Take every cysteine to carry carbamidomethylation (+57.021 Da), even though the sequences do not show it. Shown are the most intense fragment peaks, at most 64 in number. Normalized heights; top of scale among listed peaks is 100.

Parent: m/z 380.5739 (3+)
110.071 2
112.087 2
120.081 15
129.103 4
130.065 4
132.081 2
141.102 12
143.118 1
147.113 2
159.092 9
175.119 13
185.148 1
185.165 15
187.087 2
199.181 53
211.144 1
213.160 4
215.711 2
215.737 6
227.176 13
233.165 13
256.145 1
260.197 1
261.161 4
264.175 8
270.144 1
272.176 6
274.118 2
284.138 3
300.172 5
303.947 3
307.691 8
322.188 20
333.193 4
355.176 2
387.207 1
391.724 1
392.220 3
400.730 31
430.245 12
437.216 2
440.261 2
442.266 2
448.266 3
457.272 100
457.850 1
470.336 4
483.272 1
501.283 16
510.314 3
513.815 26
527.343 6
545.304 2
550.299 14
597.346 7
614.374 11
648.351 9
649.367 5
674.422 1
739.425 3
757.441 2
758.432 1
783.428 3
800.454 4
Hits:
  LIIWSPVRR [0.99]
PTMs: none
Elemental formula: C54H90N16O11
Theoretical neutral mass: 1138.6975 Da
Matched intensity: 61%
Bonds covered: 6 of 8
Protein match: Glutathione peroxidase 2 (Gpx2, Q9JHC0)
Position in protein: 139-147
Organism: Mus musculus
Peak annotations:
110.071 2 ?
112.087 2 R-NH3 immonium
120.081 15 ?
129.103 4 ?
130.065 4 ?
132.081 2 ?
141.102 12 ?
143.118 1 ?
147.113 2 ?
159.092 9 W immonium
175.119 13 y1+
185.148 1 ?
185.165 15 ?
187.087 2 ?
199.181 53 a2+
211.144 1 ?
213.160 4 ?
215.711 2 ?
215.737 6 ?
227.176 13 b2+
233.165 13 ?
256.145 1 ?
260.197 1 ?
261.161 4 ?
264.175 8 y4++
270.144 1 ?
272.176 6 int(IW-CO)
274.118 2 int(WS)
284.138 3 ?
300.172 5 int(IW)
303.947 3 ?
307.691 8 y5++
322.188 20 ?
333.193 4 ?
355.176 2 ?
387.207 1 int(IWS)
391.724 1 y6-H2O++
392.220 3 y6-NH3++
400.730 31 y6++
430.245 12 ?
437.216 2 ?
440.261 2 int(SPVR)
442.266 2 ?
448.266 3 y7-H2O++
457.272 100 y7++
457.850 1 ?
470.336 4 ?
483.272 1 ?
501.283 16 ?
510.314 3 y4-NH3+
513.815 26 y8++
527.343 6 y4+
545.304 2 ?
550.299 14 ?
597.346 7 y5-NH3+
614.374 11 y5+
648.351 9 ?
649.367 5 ?
674.422 1 ?
739.425 3 ?
757.441 2 ?
758.432 1 ?
783.428 3 y6-NH3+
800.454 4 y6+

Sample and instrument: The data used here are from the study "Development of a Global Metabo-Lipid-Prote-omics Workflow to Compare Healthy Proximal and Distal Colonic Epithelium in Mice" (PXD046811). The sample analysed here came from Mus musculus. Experimental condition: genotype: wild type; health: healthy. The sample was digested using trypsin. Fragmentation: HCD; instrument: Q Exactive HF-X.